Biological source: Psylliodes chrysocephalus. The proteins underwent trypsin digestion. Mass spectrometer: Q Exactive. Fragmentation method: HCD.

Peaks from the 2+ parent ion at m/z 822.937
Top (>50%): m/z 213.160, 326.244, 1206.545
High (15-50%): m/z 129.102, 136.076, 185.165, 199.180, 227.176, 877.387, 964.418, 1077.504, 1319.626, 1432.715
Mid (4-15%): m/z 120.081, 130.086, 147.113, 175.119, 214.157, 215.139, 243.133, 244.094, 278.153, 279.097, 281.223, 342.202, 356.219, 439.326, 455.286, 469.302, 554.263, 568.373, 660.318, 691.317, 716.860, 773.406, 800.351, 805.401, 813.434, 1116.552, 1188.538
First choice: VLLIELSGEHFEMK
Match confidence: very strong, 99%
Lower-ranked matches: none close
Elemental formula: C75H121N17O22S | Monoisotopic mass: 1643.8593 Da | Bonds covered: 11 of 13 | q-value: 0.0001 | Species: Psylliodes chrysocephalus
Assigned peaks:
| m/z | ion |
|---|---|
| 120.081 | F immonium |
| 129.102 | y1-H2O+ |
| 130.086 | y1-NH3+ |
| 147.113 | y1+ |
| 185.165 | a2+ |
| 199.180 | internal-LL-CO |
| 213.160 | b2+ |
| 215.139 | internal-IE-CO |
| 227.176 | internal-LL |
| 243.133 | internal-IE |
| 278.153 | y2+ |
| 326.244 | b3+ |
| 356.219 | internal-LIE |
| 439.326 | b4+ |
| 469.302 | internal-LLIE |
| 554.263 | y4+ |
| 568.373 | b5+ |
| 660.318 | y11++ |
| 691.317 | y5+ |
| 716.860 | y12++ |
| 773.406 | y13++ |
| 877.387 | y7+ |
| 964.418 | y8+ |
| 1077.504 | y9+ |
| 1188.538 | y10-H2O+ |
| 1206.545 | y10+ |
| 1319.626 | y11+ |
| 1432.715 | y12+ |